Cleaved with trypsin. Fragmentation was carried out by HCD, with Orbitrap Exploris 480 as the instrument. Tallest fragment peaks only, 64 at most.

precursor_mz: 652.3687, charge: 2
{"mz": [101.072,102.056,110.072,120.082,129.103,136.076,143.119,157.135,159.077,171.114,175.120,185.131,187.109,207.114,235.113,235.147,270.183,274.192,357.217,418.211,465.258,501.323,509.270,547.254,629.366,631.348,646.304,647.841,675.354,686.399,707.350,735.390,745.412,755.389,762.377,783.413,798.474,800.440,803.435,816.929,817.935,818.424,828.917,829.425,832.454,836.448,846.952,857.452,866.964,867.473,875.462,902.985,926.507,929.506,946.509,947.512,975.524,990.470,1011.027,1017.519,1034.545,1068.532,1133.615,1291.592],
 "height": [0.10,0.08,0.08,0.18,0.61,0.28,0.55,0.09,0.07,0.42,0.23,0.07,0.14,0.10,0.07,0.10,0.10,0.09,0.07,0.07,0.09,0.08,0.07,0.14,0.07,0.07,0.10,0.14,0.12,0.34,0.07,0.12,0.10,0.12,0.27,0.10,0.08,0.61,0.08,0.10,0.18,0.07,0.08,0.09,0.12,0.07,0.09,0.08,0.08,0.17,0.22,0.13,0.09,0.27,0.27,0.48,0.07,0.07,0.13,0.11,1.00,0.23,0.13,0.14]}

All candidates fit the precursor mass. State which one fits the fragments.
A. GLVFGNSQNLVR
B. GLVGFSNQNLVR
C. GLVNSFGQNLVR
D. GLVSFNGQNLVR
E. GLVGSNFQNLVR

Result: D, GLVSFNGQNLVR. Matched ions (b and y): 9 for A, 9 for B, 10 for C, 13 for D and 9 for E.

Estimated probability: 90%
Marked peaks: {"y1": 175.120, "y2": 274.192, "y4": 501.323, "y5": 629.366, "y6": 686.399, "y7": 800.440, "y8": 947.512, "y9": 1034.545, "y10": 1133.615, "b2": 171.114, "b3": 270.183, "b4": 357.217, "b7": 675.354, "y7-NH3": 783.413, "y9-NH3": 1017.519, "y9-NH3^2": 509.270, "a2": 143.119, "VS internal": 187.109, "Imm-Q": 101.072, "Imm-F": 120.082}
Another precursor seems to contribute: TGSIKPHTKFSGEVYVLSKEEGGR (4+), giving b2 159.077, y4 418.211, y5 547.254, y7 762.377, y8 875.462